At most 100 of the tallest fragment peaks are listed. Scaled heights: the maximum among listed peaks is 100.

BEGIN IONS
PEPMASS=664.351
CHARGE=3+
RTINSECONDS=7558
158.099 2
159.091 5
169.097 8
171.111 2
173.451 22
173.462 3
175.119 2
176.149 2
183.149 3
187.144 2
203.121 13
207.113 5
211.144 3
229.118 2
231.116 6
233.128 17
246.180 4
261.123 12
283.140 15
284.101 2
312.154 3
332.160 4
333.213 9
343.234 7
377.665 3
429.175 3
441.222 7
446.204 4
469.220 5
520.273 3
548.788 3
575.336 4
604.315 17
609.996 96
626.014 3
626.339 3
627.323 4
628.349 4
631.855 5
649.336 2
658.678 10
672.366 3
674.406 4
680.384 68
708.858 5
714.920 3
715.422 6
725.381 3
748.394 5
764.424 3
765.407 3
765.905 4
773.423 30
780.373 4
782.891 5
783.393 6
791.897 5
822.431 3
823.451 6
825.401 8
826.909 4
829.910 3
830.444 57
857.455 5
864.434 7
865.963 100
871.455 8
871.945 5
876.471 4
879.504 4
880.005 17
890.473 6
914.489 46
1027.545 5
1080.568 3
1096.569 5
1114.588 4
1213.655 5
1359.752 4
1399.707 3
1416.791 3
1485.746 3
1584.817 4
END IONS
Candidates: {"YPANWPGLRFDVLESVK": 0.99}
Mods: none
Chemical formula: C94H139N23O25
Calculated monoisotopic mass: 1990.0312 Da
Share of listed intensity explained: 68%
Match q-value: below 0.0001
Protein: Class II fructose-1,6-bisphosphate aldolase (fba, A0A3E2VSQ5)
Species: Enterocloster citroniae
Neutral mass: 1990.031 Da
Fragment matches: 246.18 (y2+) | 333.21 (y3+) | 575.34 (y5+) | 674.41 (y6+) | 631.86 (y11++) | 1359.75 (y12+) | 680.38 (y12++) | 773.42 (y13++) | 830.44 (y14++) | 865.96 (y15++) | 914.49 (y16++) | 610.00 (y16+++) | 261.12 (b2+) | 332.16 (b3+) | 446.20 (b4+) | 708.86 (b12++) | 765.41 (b13++) | 829.91 (b14++) | 764.42 (y13-H2O++) | 857.46 (y15-NH3++) | 429.18 (b4-NH3+) | 864.43 (b15-H2O++) | 233.13 (a2+) | 658.68 (precursor-NH3+++) | 169.10 (int. PA) | 171.11 (int. GL) | 283.14 (int. PAN) | 469.22 (int. PANW) | 159.09 (imm. W) | 765.91 (b13++ isotope)

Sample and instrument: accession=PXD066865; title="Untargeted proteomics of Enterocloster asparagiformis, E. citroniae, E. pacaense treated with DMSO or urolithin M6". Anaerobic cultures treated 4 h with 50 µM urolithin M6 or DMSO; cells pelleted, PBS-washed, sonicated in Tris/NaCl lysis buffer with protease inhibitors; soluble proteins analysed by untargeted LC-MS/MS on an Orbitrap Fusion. Recorded for this sample: material: cell lysate; treatment: vehicle (DMSO); time: 4 h. Proteolysis: trypsin. Acquired on Orbitrap Fusion.